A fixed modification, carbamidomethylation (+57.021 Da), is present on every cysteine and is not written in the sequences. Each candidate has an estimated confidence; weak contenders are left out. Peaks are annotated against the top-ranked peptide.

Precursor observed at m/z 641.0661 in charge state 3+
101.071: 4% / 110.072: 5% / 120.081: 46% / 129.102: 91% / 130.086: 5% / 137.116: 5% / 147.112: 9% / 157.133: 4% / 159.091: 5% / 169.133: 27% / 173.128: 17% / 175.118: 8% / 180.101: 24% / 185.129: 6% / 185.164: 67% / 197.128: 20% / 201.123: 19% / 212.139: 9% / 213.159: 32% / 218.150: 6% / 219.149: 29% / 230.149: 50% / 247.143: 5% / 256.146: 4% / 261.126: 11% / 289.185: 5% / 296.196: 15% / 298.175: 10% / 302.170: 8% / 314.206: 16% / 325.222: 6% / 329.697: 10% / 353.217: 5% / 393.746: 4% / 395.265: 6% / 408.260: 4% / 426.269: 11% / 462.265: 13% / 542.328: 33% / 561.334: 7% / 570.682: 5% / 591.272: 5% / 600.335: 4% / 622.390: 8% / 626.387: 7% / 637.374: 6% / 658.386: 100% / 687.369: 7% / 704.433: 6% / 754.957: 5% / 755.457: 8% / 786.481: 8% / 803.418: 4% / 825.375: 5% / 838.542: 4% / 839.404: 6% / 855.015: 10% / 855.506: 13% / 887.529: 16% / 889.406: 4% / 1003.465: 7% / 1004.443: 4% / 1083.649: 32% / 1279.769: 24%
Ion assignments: {"658.386": "y(6)", "185.164": "a(2)", "230.149": "int(TK)", "542.328": "y(10)(2+)", "1083.649": "y(10)", "213.159": "b(2)", "169.133": "int(PV-CO)", "1279.769": "y(12)", "197.128": "int(PV)", "201.123": "int(VT)", "173.128": "int(VT-CO)", "887.529": "y(8)", "314.206": "b(3)", "296.196": "b(3)-H2O", "462.265": "y(4)", "426.269": "int(VTKP)", "298.175": "int(PVT)", "855.015": "y(16)(2+)", "329.697": "y(6)(2+)", "212.139": "int(TK-H2O)", "786.481": "y(7)", "622.390": "int(PVPVTK)", "175.118": "y(1)", "302.170": "int(TVT)", "755.457": "y(14)(2+) isotope", "561.334": "y(5)", "325.222": "int(KPV)", "704.433": "y(13)(2+)", "395.265": "b(4)-H2O", "754.957": "y(14)(2+)", "838.542": "b(8)", "393.746": "y(7)(2+)"}
Likeliest peptide: LVTVTKPVPVTKPVTVSR
How sure: confident, 99%
Modified residues: none
Backbone bonds with an ion: 12 of 17
Protein: Zinc finger protein 512B (ZNF512B, Q96KM6)
Position in protein: 281-298
Protein's organism: Homo sapiens
Precursor neutral mass: 1920.176 Da
Order taken from the database: L1-V2, P7-V8, P9-V10, T15-S17

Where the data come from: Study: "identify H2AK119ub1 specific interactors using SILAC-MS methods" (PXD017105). Biological source: Homo sapiens. Recorded for this sample: strain: HEK293T; material: nuclear extract pull-down; extract: mononucleosome pull-down, in-gel digest; bait: H2AK119ub1 mononucleosome and unmodified H2A mononucleosome mixed. The peptides result from digestion with trypsin. Fragmentation by HCD; spectra measured on Q Exactive.